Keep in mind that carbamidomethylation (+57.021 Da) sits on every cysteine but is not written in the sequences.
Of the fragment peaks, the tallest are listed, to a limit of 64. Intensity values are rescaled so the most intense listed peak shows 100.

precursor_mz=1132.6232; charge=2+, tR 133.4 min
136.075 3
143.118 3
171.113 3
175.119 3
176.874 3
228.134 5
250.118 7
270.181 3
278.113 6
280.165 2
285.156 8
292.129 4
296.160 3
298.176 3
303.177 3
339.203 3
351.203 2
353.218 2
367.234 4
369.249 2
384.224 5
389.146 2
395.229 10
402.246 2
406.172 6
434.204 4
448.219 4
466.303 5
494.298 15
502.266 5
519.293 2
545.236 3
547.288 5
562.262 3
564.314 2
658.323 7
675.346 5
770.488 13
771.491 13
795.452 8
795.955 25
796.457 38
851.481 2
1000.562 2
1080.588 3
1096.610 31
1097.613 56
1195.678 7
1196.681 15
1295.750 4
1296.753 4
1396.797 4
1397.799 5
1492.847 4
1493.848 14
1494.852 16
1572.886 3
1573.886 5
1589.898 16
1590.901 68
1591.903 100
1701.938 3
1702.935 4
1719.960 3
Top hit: VGINYQPPTVVPGGDLAK(prop)VQR
Assignment confidence: toss-up
Next best: nothing close
Marked peaks:
1096.610 → y10
1589.898 → y15
770.488 → y6
795.452 → y15^2
1195.678 → y11
658.323 → b6-17
384.224 → b4
1573.886 → y15-17 isotope
675.346 → b6
547.288 → b5
1492.847 → y14
136.075 → Y immonium
175.119 → y1
270.181 → b3
1572.886 → y15-17
303.177 → y2
519.293 → a5
402.246 → y3

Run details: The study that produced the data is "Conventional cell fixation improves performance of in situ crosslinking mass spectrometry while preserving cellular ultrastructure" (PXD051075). Species listed for the study: Escherichia coli and Homo sapiens. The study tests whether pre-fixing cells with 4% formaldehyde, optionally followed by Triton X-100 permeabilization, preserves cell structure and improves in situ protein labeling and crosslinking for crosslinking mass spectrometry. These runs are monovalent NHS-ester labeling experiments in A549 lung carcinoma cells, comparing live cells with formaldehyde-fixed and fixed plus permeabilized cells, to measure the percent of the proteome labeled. The sample: strain: A549; material: cells; treatment: no fixation; dose: 1 mM labeling reagent; time: 30 min labeling; medium: Ham's F-12K with 10% FBS. Digestion was done with trypsin. MS instrument: Orbitrap Eclipse | fragmentation: HCD.